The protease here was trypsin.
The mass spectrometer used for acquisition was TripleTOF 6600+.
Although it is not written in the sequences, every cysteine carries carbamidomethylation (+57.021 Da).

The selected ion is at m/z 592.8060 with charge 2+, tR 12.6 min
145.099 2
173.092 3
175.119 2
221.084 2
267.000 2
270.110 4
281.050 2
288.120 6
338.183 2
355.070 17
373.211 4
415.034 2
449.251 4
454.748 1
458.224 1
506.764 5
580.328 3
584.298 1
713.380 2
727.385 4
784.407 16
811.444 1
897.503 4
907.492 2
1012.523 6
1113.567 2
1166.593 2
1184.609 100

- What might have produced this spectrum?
  ATDIGFNKYR
Match confidence: 99%
Close rivals: none close

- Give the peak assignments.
  175.119 is y1; 338.183 is y2; 580.328 is y4; 727.385 is y5; 784.407 is y6; 897.503 is y7; 449.251 is y7++; 1012.523 is y8; 506.764 is y8++; 1113.567 is y9; 173.092 is b2; 288.120 is b3; 458.224 is b5; 270.110 is b3-H2O; 145.099 is a2; 584.298 is precursor-NH3++; 1184.609 is precursor

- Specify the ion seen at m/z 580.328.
  The ion at m/z 580.328 is y4, corresponding to the last 4 residues (NKYR), charge 1+.

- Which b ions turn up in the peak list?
  b2, b3 and b5.

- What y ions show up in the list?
  y1, y2, y4, y5, y6, y7, y8 and y9.

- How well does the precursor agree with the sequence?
  Compared with the calculated m/z (592.8066), the error amounts to -0.9 ppm.